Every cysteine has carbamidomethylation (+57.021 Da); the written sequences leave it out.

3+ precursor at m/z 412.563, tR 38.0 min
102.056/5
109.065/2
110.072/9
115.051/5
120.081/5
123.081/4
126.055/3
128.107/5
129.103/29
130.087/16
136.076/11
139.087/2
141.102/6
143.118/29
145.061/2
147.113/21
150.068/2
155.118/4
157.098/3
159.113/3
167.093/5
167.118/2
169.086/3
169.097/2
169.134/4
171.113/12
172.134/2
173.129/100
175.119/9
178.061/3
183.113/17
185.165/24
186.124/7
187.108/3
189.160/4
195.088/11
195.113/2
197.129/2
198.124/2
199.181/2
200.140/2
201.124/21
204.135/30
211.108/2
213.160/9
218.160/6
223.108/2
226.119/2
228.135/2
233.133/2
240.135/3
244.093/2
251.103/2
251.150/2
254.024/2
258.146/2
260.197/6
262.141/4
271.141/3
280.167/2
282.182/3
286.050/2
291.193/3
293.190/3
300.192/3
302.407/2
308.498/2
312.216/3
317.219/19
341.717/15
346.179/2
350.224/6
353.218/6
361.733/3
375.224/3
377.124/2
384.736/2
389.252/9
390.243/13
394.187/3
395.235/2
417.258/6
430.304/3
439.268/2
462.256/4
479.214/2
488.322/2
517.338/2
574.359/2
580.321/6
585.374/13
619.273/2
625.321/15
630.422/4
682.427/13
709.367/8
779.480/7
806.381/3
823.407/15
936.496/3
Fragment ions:
mz,ion
175.119,y1 +R
417.258,y2 +K[GG]
580.321,y3 +Y
709.367,y4 +E
823.407,y5 +N
936.496,y6 +L
201.124,b2 +SI
300.192,b3 +V
346.179,y4-H2O^2+
806.381,y5-NH3
183.113,b2-H2O
282.182,b3-H2O
173.129,a2
102.056,immonium E
136.076,immonium Y
Assignment: SIVLNEYK[GG]R (confidence 99%)
Formula: C54H90N16O17
Explained intensity: 30%
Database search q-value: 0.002
Species: Homo sapiens
Precursor neutral mass: 1234.667 Da
Order not fixed by the main ion series: S1-I2

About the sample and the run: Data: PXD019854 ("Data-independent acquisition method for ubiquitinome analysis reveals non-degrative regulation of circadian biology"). Derived from Homo sapiens. Conditions of this sample: strain: U2OS; material: cells; treatment: MG132 (proteasome inhibitor); dose: 10 µM; time: 4 h; medium: DMEM with 10% fetal bovine serum; extract: diGly (K-ε-GG) antibody enrichment; fraction: pool P1. The protein sample was treated with trypsin for digestion. Fragment spectra were generated by HCD and measured on Q Exactive.